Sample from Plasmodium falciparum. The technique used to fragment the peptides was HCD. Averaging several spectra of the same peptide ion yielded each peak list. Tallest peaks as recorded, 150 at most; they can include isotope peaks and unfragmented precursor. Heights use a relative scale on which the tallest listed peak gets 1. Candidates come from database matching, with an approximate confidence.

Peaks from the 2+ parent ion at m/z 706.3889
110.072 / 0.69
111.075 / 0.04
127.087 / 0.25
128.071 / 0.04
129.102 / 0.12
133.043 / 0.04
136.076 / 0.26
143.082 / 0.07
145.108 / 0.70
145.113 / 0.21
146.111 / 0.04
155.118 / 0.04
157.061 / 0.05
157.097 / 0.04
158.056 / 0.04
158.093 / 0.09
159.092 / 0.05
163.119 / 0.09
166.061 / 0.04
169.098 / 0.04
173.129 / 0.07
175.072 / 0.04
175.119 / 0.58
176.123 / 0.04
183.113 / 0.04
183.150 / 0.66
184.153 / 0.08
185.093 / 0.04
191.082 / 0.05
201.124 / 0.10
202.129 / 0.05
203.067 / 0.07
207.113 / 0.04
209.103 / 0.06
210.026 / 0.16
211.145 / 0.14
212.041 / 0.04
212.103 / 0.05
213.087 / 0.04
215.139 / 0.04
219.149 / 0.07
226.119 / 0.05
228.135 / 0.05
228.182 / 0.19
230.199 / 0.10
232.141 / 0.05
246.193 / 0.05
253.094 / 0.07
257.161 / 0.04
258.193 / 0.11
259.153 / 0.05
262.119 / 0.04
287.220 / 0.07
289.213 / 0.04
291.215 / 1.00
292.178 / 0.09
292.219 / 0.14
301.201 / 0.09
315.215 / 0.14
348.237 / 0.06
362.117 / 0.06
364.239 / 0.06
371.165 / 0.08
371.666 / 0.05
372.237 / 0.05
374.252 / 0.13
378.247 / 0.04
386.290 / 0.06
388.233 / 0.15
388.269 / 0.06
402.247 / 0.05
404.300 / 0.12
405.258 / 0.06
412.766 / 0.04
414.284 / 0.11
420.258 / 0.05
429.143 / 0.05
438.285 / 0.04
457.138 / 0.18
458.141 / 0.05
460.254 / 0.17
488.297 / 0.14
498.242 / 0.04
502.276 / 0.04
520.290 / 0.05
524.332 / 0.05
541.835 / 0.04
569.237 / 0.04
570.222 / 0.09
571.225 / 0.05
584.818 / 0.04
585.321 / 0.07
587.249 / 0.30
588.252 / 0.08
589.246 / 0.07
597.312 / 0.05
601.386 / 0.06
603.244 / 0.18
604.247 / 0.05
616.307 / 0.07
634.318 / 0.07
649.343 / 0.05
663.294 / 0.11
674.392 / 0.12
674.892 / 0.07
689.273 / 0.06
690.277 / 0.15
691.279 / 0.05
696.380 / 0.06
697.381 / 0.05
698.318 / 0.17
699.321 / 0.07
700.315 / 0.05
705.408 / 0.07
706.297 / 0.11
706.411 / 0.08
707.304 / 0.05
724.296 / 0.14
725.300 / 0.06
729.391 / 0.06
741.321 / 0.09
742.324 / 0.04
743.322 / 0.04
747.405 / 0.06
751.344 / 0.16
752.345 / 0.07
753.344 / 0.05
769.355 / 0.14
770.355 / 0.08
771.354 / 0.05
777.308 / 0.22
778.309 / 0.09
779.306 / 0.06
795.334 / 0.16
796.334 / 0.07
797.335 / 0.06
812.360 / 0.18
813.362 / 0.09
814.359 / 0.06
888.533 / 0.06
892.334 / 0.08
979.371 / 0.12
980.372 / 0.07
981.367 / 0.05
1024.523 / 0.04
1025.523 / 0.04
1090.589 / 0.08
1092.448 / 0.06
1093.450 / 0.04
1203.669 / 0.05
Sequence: [iTRAQ4plex]-ISDSSLLNM[Oxidation]K[iTRAQ4plex] - 0.90
Modifications: an iTRAQ 4-plex tag on the N-terminus, oxidation on M9 and an iTRAQ 4-plex tag on K10 | Chemical formula: C54[13C]6H106N14[15N]2O20S | Monoisotopic mass: 1410.7632 Da | Share of listed intensity explained: 21% | Backbone bonds with an ion: 5 of 9
Peaks accounted for: y1 +K[iTRAQ4plex] 291.215 | b1 +[iTRAQ4plex]-I 258.193 | b3 +SD 460.254 | b5 +SS 634.318 | b6 +L 747.405 | y2-64 374.252 | y3-64 488.297 | y4-64 601.386 | y7-64 888.533 | y9-64 1090.589 | b5-18 616.307 | b6-18 729.391 | a1 230.199 | prec-64^2+ 674.392 | tag ion 145.108 | tag ion isotope 146.111 | y1 isotope 292.219 | prec-64^2+ isotope 674.892